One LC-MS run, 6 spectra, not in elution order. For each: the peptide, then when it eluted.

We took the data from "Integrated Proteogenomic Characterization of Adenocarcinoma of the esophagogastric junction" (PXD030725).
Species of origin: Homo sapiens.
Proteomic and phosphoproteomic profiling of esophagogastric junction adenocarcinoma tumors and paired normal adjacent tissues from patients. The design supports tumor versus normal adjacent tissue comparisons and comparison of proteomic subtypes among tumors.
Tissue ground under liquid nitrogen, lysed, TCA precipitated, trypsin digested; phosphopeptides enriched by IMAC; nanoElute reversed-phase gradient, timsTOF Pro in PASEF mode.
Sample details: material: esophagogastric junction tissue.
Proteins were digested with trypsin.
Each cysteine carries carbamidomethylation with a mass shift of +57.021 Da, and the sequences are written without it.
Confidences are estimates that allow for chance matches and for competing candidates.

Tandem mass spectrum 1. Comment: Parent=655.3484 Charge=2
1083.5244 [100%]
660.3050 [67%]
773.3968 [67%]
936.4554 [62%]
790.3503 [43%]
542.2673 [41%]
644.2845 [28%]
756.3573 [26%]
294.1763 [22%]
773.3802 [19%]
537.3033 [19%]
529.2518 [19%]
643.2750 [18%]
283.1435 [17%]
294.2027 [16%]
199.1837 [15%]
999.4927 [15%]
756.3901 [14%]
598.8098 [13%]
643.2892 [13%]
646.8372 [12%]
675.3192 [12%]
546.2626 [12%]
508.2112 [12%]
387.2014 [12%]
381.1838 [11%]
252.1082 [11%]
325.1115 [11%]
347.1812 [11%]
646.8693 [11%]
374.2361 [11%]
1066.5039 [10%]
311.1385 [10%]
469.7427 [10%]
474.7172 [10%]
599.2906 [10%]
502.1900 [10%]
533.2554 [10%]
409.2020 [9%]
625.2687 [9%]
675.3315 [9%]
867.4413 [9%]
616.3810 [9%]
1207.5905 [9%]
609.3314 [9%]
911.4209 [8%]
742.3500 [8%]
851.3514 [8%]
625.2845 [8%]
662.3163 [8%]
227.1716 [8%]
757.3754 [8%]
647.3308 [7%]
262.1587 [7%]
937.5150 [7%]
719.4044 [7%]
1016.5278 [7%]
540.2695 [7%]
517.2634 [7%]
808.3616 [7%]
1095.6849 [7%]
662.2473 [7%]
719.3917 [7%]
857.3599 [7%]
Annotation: 294.1763 = y2 | 409.2020 = y3 | 546.2626 = y4 | 660.3050 = y5 | 773.3968 = y6 | 387.2014 = y6 2+ | 936.4554 = y7 | 1083.5244 = y8 | 542.2673 = y8 2+ | 598.8098 = y9 2+ | 227.1716 = b2 | 537.3033 = b4 | 1016.5278 = b8 | 643.2892 = y5-NH3 | 756.3573 = y6-NH3 | 1066.5039 = y8-NH3 | 533.2554 = y8-H2O 2+ | 999.4927 = b8-NH3 | 199.1837 = a2 | 646.8372 = precursor-NH3 2+ | 252.1082 = int(NH) | 283.1435 = int(FY-CO) | 311.1385 = int(FY)
Best hit: LIFYINHDFK
Posterior probability: 99%
tR = 52.6 min

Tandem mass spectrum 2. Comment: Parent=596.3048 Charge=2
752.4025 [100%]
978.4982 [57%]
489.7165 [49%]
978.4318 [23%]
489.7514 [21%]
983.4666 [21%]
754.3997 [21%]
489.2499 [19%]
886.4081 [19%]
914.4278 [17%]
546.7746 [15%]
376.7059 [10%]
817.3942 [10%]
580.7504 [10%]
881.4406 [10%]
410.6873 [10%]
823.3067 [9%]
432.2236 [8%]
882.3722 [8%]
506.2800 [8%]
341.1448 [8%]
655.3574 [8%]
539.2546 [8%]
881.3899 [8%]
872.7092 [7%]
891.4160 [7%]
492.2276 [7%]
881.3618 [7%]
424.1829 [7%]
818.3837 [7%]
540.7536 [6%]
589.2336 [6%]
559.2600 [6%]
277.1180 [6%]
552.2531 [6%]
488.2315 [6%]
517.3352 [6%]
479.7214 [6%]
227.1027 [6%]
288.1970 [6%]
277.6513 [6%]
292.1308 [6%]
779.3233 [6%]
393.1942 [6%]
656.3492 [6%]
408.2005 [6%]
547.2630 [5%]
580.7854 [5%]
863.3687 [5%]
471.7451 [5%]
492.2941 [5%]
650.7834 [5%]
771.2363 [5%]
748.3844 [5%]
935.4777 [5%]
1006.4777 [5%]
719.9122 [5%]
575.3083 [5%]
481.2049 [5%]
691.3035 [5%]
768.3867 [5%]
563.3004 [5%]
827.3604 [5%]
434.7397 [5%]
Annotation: 655.3574 = y5 | 752.4025 = y6 | 376.7059 = y6 2+ | 881.4406 = y7 | 978.4982 = y8 | 489.7514 = y8 2+ | 546.7746 = y9 2+ | 432.2236 = y7-H2O 2+ | 886.4081 = b8-H2O | 341.1448 = int(NPE) | 691.3035 = int(PEPTHE)
Best hit: VNPEPTHEIR
Posterior probability: 99%
tR = 10.1 min

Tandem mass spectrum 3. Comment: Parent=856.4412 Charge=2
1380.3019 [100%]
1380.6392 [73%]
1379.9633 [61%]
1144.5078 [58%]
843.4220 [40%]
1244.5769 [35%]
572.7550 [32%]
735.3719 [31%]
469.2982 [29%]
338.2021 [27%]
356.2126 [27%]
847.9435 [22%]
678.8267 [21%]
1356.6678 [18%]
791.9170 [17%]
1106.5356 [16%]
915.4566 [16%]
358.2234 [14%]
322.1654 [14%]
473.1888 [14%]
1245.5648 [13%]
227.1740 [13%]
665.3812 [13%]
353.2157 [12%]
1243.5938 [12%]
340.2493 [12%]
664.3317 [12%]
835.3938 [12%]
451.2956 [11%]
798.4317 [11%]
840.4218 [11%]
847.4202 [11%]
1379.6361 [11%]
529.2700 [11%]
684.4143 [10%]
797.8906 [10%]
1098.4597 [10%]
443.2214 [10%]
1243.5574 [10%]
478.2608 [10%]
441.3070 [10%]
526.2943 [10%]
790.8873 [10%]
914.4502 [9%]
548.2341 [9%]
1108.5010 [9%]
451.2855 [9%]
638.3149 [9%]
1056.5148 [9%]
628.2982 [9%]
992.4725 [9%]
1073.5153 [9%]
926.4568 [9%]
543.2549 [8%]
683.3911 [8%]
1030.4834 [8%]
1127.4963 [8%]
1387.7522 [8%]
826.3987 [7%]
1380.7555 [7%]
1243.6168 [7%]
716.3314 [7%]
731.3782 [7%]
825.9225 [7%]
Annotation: 526.2943 = y4 | 843.4220 = y7 | 914.4502 = y8 | 1144.5078 = y10 | 572.7550 = y10 2+ | 1243.5938 = y11 | 1356.6678 = y12 | 678.8267 = y12 2+ | 735.3719 = y13 2+ | 791.9170 = y14 2+ | 356.2126 = b3 | 469.2982 = b4 | 683.3911 = b6 | 798.4317 = b7 | 638.3149 = y5-NH3 | 826.3987 = y7-NH3 | 1127.4963 = y10-NH3 | 338.2021 = b3-H2O | 451.2956 = b4-H2O | 665.3812 = b6-H2O | 441.3070 = a4 | 847.4202 = precursor-H2O 2+ | 847.9435 = precursor-NH3 2+
Best hit: EIILVDDASTEEHLK
Posterior probability: 99%
tR = 43.1 min

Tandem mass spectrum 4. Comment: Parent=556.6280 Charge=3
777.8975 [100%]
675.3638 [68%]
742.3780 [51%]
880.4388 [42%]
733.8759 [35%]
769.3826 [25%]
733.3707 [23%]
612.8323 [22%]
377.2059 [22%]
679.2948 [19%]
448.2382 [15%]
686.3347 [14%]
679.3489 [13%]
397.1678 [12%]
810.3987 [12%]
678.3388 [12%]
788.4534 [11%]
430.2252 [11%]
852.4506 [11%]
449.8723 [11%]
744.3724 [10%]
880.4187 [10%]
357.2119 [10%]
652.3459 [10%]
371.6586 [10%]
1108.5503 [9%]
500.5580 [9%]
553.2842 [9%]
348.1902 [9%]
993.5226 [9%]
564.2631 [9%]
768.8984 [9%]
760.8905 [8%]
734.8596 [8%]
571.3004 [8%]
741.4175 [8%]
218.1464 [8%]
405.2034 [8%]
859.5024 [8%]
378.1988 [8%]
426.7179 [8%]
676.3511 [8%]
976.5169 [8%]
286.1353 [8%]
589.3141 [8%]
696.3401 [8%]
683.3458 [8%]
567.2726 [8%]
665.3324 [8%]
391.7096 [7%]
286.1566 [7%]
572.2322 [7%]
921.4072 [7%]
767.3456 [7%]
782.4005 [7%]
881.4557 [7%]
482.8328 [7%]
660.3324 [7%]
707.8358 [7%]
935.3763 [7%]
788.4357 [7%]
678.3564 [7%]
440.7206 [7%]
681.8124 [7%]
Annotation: 377.2059 = y3 | 448.2382 = y4 | 675.3638 = y6 | 788.4534 = y7 | 859.5024 = y8 | 612.8323 = y11 2+ | 678.3564 = y12 2+ | 742.3780 = y13 2+ | 777.8975 = y14 2+ | 405.2034 = b7 2+ | 880.4388 = b8 | 440.7206 = b8 2+ | 993.5226 = b9 | 430.2252 = y4-H2O | 733.3707 = y13-H2O 2+ | 733.8759 = y13-NH3 2+ | 768.8984 = y14-H2O 2+ | 769.3826 = y14-NH3 2+ | 564.2631 = b5-NH3 | 676.3511 = b6-H2O | 397.1678 = int(QMH)
Best hit: LAQMHLDALNLATEK
Posterior probability: 99%
tR = 52.5 min

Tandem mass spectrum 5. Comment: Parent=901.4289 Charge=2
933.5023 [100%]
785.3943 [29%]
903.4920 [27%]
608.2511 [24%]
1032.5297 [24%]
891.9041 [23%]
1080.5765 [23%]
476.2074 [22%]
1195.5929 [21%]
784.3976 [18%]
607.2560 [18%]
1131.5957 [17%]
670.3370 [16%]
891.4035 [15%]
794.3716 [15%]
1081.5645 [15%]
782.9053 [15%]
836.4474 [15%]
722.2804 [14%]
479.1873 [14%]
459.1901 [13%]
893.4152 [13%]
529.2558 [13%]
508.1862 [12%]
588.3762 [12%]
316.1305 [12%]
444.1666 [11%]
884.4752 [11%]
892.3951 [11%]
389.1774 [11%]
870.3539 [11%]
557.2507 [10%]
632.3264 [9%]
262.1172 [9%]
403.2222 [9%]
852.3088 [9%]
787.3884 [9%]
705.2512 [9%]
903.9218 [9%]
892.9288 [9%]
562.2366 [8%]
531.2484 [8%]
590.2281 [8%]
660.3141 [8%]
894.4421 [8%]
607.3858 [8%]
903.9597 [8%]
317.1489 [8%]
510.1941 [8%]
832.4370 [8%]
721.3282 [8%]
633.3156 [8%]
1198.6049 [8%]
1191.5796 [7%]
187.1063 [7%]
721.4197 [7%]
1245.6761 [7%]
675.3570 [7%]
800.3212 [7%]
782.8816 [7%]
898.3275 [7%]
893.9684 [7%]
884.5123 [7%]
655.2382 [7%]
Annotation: 607.3858 = y5 | 721.4197 = y6 | 836.4474 = y7 | 933.5023 = y8 | 1080.5765 = y9 | 1195.5929 = y10 | 794.3716 = y13 2+ | 476.2074 = b4 | 607.2560 = b5 | 722.2804 = b6 | 459.1901 = b4-NH3 | 590.2281 = b5-NH3 | 705.2512 = b6-NH3 | 852.3088 = b7-NH3 | 187.1063 = a2 | 892.9288 = precursor-NH3 2+ | 508.1862 = int(FNMD)
Best hit: DVFNMDFPDNSFLLK
Posterior probability: 99%
tR = 83.0 min

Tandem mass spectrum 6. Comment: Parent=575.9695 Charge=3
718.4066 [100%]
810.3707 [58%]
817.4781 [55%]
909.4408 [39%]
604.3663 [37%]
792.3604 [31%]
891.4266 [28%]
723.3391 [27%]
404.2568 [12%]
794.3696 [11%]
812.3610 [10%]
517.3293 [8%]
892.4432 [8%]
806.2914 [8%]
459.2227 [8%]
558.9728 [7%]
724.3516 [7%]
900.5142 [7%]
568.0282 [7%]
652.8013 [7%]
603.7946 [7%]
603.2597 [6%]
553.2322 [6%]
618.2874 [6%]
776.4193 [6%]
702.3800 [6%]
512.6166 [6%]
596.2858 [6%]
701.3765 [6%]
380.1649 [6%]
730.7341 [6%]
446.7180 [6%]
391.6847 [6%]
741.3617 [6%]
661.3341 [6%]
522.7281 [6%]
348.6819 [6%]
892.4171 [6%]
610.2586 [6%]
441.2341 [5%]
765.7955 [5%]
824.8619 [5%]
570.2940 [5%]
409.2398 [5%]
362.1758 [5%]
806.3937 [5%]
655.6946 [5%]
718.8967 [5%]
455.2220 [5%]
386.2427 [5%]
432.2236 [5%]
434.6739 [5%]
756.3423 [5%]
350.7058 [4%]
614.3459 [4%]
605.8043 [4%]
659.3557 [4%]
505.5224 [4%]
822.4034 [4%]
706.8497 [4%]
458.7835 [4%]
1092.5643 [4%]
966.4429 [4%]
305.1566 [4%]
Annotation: 404.2568 = y4 | 517.3293 = y5 | 604.3663 = y6 | 718.4066 = y7 | 817.4781 = y8 | 409.2398 = y8 2+ | 458.7835 = y9 2+ | 776.4193 = y16 2+ | 553.2322 = b6 | 723.3391 = b8 | 362.1758 = b8 2+ | 810.3707 = b9 | 909.4408 = b10 | 455.2220 = b10 2+ | 386.2427 = y4-H2O | 701.3765 = y7-NH3 | 350.7058 = y7-H2O 2+ | 718.8967 = y15-H2O 2+ | 792.3604 = b9-H2O | 891.4266 = b10-H2O | 596.2858 = b13-H2O 2+ | 570.2940 = precursor-NH3 3+
Best hit: SSPHGSLGSVVNSLSGLK
Posterior probability: 99%
tR = 50.7 min